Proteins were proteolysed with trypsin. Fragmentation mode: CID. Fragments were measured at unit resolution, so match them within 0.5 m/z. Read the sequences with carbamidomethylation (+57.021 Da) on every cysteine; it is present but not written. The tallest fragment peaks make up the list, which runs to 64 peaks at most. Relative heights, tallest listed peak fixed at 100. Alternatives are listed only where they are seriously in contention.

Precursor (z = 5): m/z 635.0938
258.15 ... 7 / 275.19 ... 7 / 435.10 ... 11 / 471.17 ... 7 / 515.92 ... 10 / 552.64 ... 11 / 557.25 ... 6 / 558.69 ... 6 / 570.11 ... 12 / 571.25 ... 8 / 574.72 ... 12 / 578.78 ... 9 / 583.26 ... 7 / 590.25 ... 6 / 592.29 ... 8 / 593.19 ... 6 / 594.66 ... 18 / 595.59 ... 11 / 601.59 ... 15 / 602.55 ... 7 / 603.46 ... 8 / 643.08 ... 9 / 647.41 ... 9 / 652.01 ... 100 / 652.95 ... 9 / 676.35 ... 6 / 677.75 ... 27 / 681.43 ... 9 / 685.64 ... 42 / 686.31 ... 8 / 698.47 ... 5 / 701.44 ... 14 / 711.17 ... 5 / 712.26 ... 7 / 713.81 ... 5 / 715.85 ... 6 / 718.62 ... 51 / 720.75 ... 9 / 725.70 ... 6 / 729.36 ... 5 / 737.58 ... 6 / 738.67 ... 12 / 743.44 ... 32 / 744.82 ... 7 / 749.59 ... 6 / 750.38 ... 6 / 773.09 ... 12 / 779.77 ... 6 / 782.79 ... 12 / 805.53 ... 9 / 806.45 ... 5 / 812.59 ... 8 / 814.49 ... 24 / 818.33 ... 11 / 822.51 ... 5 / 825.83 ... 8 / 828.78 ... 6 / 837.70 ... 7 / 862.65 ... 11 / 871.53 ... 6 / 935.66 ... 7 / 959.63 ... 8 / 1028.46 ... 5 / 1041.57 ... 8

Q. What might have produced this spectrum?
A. DSVMHQKDEALDEENKPGGQQDKTSEQK (confident)

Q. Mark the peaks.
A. 275.19 (y2 +QK), 592.29 (y5 +TSE), 603.46 (y11(2+)), 652.01 (y12(2+) +P), 773.09 (y14(2+) +NK), 515.92 (y14(3+)), 837.70 (y15(2+) +E), 959.63 (y17(2+) +DE), 677.75 (y18(3+) +L), 701.44 (y19(3+) +A), 782.79 (y21(3+) +DE), 570.11 (b5), 698.47 (b6 +Q), 471.17 (b8(2+) +KD), 685.64 (b12(2+)), 814.49 (b14(2+) +EE), 871.53 (b15(2+) +N), 935.66 (b16(2+) +K), 258.15 (y2-NH3), 805.53 (b14-H2O(2+)), 818.33 (y7-NH3 or b22(3+))